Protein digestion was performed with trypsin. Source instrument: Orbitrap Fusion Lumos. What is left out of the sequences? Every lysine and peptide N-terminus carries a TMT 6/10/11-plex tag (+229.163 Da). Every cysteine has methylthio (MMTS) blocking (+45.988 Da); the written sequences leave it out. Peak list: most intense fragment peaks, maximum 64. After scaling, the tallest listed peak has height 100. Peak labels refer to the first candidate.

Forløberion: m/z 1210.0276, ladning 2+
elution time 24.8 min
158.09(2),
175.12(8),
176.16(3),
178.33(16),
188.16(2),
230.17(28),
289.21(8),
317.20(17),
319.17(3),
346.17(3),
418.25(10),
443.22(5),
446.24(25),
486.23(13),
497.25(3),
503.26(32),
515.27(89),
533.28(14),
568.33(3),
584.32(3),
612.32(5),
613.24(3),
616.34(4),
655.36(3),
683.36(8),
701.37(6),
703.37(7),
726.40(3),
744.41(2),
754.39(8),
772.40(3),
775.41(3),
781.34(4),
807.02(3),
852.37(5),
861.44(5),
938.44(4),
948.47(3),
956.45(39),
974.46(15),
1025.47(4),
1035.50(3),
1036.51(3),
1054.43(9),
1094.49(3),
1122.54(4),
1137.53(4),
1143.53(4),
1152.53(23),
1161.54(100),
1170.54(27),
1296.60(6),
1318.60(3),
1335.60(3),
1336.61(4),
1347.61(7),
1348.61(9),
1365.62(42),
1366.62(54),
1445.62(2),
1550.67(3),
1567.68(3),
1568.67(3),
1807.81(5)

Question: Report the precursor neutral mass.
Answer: Using (m/z − 1.00728) × 2, the mass is 2418.041 Da.

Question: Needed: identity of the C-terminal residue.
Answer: Arginine, R.

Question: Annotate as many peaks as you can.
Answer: 175.12 y1; 319.17 y3; 503.26 y5; 616.34 y6; 703.37 y7; 861.44 y9; 948.47 y10; 1035.50 y11; 1122.54 y12; 1296.60 y14; 317.20 b1; 446.24 b2; 533.28 b3; 701.37 b5; 772.40 b6; 974.46 b8; 158.09 y1-NH3; 486.23 y5-NH3; 515.27 b3-H2O; 612.32 b4-H2O; 683.36 b5-H2O; 754.39 b6-H2O; 956.45 b8-H2O; 289.21 a1; 418.25 a2; 744.41 a6; 230.17 intact tag; 1036.51 y11 isotope

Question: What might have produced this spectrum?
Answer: SQ[Deamidated]SPAASDCSSSSSSASLPSSGR - 99%

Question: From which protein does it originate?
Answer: BAG family molecular chaperone regulator 3 (Bag3, Q9JLV1), residues 177 to 199.

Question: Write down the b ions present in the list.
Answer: b1, b2, b3, b5, b6 and b8.

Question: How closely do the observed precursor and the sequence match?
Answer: The theoretical value, m/z 1210.0312, yields a relative error of -3.0 ppm.